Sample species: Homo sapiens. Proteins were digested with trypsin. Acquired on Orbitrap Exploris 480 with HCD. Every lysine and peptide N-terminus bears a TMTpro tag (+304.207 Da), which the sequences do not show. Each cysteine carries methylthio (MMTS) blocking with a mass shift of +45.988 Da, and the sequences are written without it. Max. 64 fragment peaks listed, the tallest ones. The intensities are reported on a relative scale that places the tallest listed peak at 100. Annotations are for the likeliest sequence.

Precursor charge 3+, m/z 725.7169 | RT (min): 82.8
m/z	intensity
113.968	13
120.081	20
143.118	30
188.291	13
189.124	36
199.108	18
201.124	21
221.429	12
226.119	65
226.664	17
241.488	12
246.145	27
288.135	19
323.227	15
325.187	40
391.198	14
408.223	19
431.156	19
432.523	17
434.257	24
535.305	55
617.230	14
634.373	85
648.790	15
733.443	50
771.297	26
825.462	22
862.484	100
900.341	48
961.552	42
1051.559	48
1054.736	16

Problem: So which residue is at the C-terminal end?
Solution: Leucine or isoleucine [L/I].

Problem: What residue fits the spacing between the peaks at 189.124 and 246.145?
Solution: Here the gap is 57.021, a match for glycine (G) with its residue mass of 57.021.

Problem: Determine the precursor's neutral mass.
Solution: A neutral mass of 2174.129 Da follows from (m/z − 1.00728) × 3.

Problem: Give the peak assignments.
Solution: y2 +GL = 189.124 | y3 +G = 246.145 | b1 +E = 434.257 | b2 +T = 535.305 | b3 +V = 634.373 | b4 +V = 733.443 | b5 +E = 862.484 | b6 +V = 961.552 | int TV = 201.124 | int PQ = 226.119 | int TW = 288.135 | int VPQ = 325.187 | int WED = 431.156

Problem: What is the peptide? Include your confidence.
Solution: ETVVEVPQVTWEDIGGL [confident, 99%]

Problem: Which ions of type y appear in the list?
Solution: y2 and y3.

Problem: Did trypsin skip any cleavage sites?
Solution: Zero missed sites.

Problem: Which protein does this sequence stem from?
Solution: Transitional endoplasmic reticulum ATPase (VCP, P55072), residues 466 to 482.